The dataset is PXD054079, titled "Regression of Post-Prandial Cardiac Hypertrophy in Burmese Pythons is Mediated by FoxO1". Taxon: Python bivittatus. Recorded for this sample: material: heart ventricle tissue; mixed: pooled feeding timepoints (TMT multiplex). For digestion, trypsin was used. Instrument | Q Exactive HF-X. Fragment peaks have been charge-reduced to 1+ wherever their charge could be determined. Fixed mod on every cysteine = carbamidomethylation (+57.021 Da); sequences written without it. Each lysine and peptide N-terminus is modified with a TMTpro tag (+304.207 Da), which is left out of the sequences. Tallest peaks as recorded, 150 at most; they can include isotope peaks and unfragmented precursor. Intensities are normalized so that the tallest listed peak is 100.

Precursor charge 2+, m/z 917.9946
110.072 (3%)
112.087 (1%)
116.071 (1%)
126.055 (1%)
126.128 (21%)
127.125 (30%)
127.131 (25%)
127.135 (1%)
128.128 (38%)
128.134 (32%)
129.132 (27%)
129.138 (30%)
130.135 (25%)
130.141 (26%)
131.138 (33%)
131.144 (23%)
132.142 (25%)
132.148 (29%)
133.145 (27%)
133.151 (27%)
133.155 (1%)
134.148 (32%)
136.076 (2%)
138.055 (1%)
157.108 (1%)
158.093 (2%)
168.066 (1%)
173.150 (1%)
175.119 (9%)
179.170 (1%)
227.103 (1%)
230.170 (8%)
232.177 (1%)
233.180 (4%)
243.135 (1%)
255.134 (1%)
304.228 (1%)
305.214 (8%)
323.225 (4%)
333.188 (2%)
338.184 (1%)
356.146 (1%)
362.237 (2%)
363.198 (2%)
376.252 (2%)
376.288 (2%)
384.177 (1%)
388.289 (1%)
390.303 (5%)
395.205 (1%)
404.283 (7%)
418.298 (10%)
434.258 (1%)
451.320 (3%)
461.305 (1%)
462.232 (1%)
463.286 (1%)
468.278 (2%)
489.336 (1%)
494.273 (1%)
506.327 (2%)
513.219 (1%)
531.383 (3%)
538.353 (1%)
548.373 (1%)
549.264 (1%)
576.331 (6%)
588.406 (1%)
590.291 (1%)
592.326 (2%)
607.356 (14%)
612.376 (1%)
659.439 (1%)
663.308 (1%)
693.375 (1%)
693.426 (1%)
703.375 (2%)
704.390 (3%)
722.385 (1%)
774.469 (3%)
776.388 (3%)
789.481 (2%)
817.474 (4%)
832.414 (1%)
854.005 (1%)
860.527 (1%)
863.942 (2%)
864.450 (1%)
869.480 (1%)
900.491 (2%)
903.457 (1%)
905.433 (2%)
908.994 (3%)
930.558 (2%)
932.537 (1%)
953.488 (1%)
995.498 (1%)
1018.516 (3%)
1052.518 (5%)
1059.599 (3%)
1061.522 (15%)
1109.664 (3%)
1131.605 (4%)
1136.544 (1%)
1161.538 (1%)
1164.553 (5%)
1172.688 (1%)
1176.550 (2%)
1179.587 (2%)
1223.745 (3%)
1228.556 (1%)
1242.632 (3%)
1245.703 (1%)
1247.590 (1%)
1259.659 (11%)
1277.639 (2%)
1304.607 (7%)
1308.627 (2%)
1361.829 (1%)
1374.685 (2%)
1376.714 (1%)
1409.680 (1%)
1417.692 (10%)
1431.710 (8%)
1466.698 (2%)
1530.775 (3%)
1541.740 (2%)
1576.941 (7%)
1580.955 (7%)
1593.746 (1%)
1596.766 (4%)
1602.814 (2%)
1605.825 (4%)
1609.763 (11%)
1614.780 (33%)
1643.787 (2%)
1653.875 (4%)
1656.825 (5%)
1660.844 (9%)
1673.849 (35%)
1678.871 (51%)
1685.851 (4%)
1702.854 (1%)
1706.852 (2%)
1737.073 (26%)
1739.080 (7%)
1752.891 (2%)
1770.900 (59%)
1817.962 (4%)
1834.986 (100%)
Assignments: prec at 1834.986; reporter at 128.128; reporter at 131.138; reporter at 134.148; reporter at 128.134; reporter at 129.138; reporter at 127.125; reporter at 132.148; reporter at 129.132; reporter at 133.145; reporter at 133.151; reporter at 130.141; reporter at 132.142; reporter at 127.131; reporter at 130.135; reporter at 131.144; reporter at 126.128; y11 at 1259.659; y1 at 175.119; intact tag at 305.214; y13 at 1431.710; b1 at 404.283; b3 at 576.331; y10 at 1131.605; b5 at 817.474; y7 at 776.388; y9 at 1018.516; b7 at 1059.599; prec-H2O²⁺ at 908.994; b4 at 704.390; y11-NH3 at 1242.632; y3 at 363.198; a1 at 376.288; b6 at 930.558; y8 at 905.433; y1-NH3 at 158.093; y12 at 1374.685; a5 at 789.481; y6 at 663.308; b2 at 461.305; y5 at 549.264; imm. R-NH3 at 112.087; y1-H2O at 157.108; reporter at 133.155; reporter at 127.135; b8 at 1172.688
Peptide: VGDQIIEINGESTR
P(correct): 90%
PTMs: only the fixed ones | Monoisotopic mass: 1833.9757 Da | Error: -0.6 ppm | Intensity explained: 58% | Protein match: Membrane-associated guanylate kinase, WW and PDZ domain-containing protein 2 (MAGI2, A0A9F5IP80) | Measured neutral mass: 1833.975 Da